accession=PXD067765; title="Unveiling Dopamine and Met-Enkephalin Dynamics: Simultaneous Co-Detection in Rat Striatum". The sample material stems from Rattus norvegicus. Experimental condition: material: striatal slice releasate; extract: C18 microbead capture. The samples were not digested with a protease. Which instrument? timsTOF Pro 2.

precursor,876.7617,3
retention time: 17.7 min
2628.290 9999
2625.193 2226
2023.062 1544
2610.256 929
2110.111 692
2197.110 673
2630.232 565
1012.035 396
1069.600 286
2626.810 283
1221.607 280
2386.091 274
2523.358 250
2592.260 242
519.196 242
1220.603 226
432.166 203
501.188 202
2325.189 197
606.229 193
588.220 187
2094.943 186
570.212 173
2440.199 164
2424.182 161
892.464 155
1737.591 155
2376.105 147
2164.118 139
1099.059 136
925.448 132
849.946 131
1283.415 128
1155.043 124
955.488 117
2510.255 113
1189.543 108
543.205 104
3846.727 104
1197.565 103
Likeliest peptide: TSDQSSPEVDEDRIPNPLLKSTLS
P(correct): 0.90
Elemental formula: C110H182N30O44; Theoretical neutral mass: 2627.2926 Da; Residues whose order the peaks leave open: T1-S2, P7-I14, P15-S21, T22-S24
Peak labels: 1069.600 is y10 | 2023.062 is y18 | 1012.035 is y18++ | 2110.111 is y19 | 2197.110 is y20 | 1099.059 is y20++ | 2325.189 is y21 | 2440.199 is y22 | 1220.603 is y22++ | 432.166 is b4 | 519.196 is b5 | 606.229 is b6 | 1155.043 is b21++ | 2510.255 is y23-NH3 | 501.188 is b5-H2O | 588.220 is b6-H2O | 2628.290 is p